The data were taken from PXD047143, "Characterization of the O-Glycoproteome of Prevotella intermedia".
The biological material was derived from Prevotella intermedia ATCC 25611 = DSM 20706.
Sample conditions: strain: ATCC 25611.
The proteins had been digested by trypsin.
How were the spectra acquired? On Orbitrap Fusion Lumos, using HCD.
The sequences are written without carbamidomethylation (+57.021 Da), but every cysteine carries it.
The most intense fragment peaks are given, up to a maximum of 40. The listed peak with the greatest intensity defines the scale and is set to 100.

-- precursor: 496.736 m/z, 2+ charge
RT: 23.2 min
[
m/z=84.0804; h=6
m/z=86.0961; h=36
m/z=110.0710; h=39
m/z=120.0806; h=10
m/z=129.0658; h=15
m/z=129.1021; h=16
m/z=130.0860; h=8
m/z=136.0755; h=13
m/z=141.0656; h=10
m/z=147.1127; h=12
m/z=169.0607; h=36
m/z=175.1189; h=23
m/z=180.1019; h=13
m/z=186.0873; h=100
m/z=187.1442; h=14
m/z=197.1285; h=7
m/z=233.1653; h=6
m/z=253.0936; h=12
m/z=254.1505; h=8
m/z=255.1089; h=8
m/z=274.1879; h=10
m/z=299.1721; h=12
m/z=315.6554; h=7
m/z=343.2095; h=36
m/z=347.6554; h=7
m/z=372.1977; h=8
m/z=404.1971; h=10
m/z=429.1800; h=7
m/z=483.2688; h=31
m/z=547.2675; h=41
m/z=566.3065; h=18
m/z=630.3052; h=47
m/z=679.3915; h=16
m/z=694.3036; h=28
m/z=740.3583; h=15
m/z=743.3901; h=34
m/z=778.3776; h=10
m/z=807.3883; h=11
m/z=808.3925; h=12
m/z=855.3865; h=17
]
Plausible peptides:
- GQIM[Oxidation]GM[Oxidation]PAR | 99%
Mods: oxidation on M4 and oxidation on M6
Elemental formula: C39H69N13O13S2
Theoretical neutral mass: 991.4579 Da
Bond coverage: 5 of 8
Observed mass: 991.457 Da
Order not shown by the fragments: G1-Q2, G5-M6, P7-A8
Ions assigned:
| m/z | ion |
|---|---|
| 86.0961 | immonium L/I |
| 169.0607 | b2-17 |
| 175.1189 | y1 |
| 186.0873 | b2 |
| 299.1721 | b3 |
| 315.6554 | y6-64(2+) |
| 343.2095 | y3 |
| 347.6554 | y6(2+) |
| 372.1977 | y7-64(2+) |
| 404.1971 | y7(2+) |
| 429.1800 | b4-17 |
| 483.2688 | y5-64 |
| 547.2675 | y5 |
| 630.3052 | y6-64 |
| 694.3036 | y6 |
| 743.3901 | y7-64 |
| 807.3883 | y7 |